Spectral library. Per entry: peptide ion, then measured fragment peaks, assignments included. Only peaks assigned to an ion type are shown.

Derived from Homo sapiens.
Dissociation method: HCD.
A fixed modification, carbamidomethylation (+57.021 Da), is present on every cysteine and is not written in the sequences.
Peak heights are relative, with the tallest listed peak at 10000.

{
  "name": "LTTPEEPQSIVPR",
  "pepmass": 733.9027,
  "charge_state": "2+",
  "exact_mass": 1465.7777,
  "mz": [171.114, 175.121, 181.101, 197.131, 199.110, 226.120, 227.106, 272.175, 298.180, 310.142, 328.155, 356.149, 371.243, 398.743, 457.197, 571.362, 576.309, 617.836, 618.330, 796.476, 907.512, 925.525, 1054.565, 1151.623],
  "intensity": [324, 1113, 187, 1871, 1963, 370, 2751, 3062, 622, 2056, 551, 2661, 1271, 1625, 367, 1313, 2286, 994, 516, 10000, 414, 3433, 1780, 3662],
  "ann": ["int(TP-CO)", "y1", "int(TP-H2O)", "b2-H2O", "int(TP)", "int(PQ)", "int(PE)", "y2", "b3-H2O", "int(TPE-H2O)", "int(TPE)", "int(PEE)", "y3", "y7++", "int(TPEE)", "y5", "y10++", "y11-H2O++", "y11-NH3++", "y7", "y8-H2O", "y8", "y9", "y10"]
}
Confidence in the match: 99%

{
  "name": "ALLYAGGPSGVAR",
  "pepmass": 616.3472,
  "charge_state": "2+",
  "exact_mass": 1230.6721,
  "mz": [136.077, 157.135, 175.121, 185.130, 207.114, 227.177, 235.110, 246.158, 249.162, 277.158, 293.672, 298.215, 342.180, 348.195, 386.212, 390.240, 402.250, 433.285, 461.279, 467.747, 489.282, 586.336, 643.358, 682.369, 683.355, 700.380, 771.418, 934.482, 1047.567],
  "intensity": [1587, 2192, 684, 4651, 428, 190, 586, 244, 1827, 1168, 239, 3193, 218, 742, 254, 107, 206, 484, 390, 326, 339, 1857, 2106, 185, 228, 10000, 9878, 6826, 1509],
  "ann": ["immonium Y", "a2", "y1", "b2", "int(YA-CO)", "int(LL)", "int(YA)", "y2", "int(LY-CO)", "int(LY)", "y6++", "b3", "y8-NH3++", "int(LYA)", "y9++", "int(LLY)", "y4", "a4", "b4", "y10++", "y5", "y6", "y7", "y8-H2O", "y8-NH3", "y8", "y9", "y10", "y11"]
}
Confidence in the match: 99%

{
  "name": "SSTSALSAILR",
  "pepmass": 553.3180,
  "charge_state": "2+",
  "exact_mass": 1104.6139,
  "mz": [147.078, 157.063, 157.136, 159.079, 161.094, 171.079, 175.074, 175.121, 185.131, 189.089, 201.126, 242.116, 254.152, 258.112, 260.126, 271.180, 272.165, 288.206, 345.144, 401.293, 416.184, 434.196, 472.330, 559.363, 672.448, 743.484, 830.520, 931.566],
  "intensity": [1506, 312, 983, 410, 334, 2024, 1543, 2761, 294, 508, 1603, 2228, 373, 2391, 296, 383, 978, 1044, 1077, 1068, 836, 312, 2319, 10000, 8906, 5308, 6641, 2450],
  "ann": ["a2", "b2-H2O", "int(AL-CO)", "int(SA)", "int(ST-CO)", "int(ST-H2O)", "b2", "y1", "int(AL)", "int(ST)", "int(LS)", "int(TSA-H2O)", "int(SAL-H2O)", "b3-H2O", "int(TSA)", "y2-NH3", "int(SAL)", "y2", "b4-H2O", "y3", "b5-H2O", "b5", "y4", "y5", "y6", "y7", "y8", "y9"]
}
Confidence in the match: 99%

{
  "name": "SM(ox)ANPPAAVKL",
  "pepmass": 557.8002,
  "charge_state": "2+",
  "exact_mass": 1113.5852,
  "mz": [132.101, 143.081, 171.076, 235.074, 260.196, 306.111, 333.122, 337.187, 359.264, 392.158, 420.156, 430.304, 436.254, 564.351, 598.389, 685.303, 695.443, 809.489, 855.410, 880.523],
  "intensity": [361, 1246, 754, 5386, 2017, 1932, 322, 771, 393, 710, 1332, 602, 1389, 712, 1547, 404, 10000, 2412, 526, 4153],
  "ann": ["y1", "int(AA)", "b2-CH4SO", "b2", "y2", "b3", "int(M(ox)AN)", "int(PPAA)", "y3", "a4", "b4", "y4", "int(PPAAV)", "int(PPAAVK)", "y6", "b7", "y7", "y8", "b9", "y9"]
}
Confidence in the match: 99%

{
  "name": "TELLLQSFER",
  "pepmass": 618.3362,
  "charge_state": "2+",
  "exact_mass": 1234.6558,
  "mz": [120.081, 175.119, 199.181, 203.103, 213.087, 215.139, 227.175, 231.097, 232.098, 243.134, 249.123, 259.108, 277.118, 287.135, 304.161, 326.170, 329.183, 344.181, 429.270, 439.255, 451.228, 457.266, 538.262, 648.309, 649.299, 666.321, 779.404, 892.489, 1005.572],
  "intensity": [1956, 1855, 1354, 5020, 420, 418, 1278, 10000, 1037, 354, 1288, 1179, 360, 262, 431, 1027, 349, 4873, 430, 649, 615, 811, 3430, 1025, 1625, 3894, 7432, 4338, 3066],
  "ann": ["immonium F", "y1", "int(LL-CO)", "a2", "b2-H2O", "int(EL-CO)", "int(LL)", "b2", "b2 13C", "int(EL)", "int(FE-CO)", "int(FE-H2O)", "int(FE)", "y2-NH3", "y2", "b3-H2O", "int(LQS)", "b3", "a4", "b4-H2O", "y3", "b4", "y4", "y5-H2O", "y5-NH3", "y5", "y6", "y7", "y8"]
}
Confidence in the match: 99%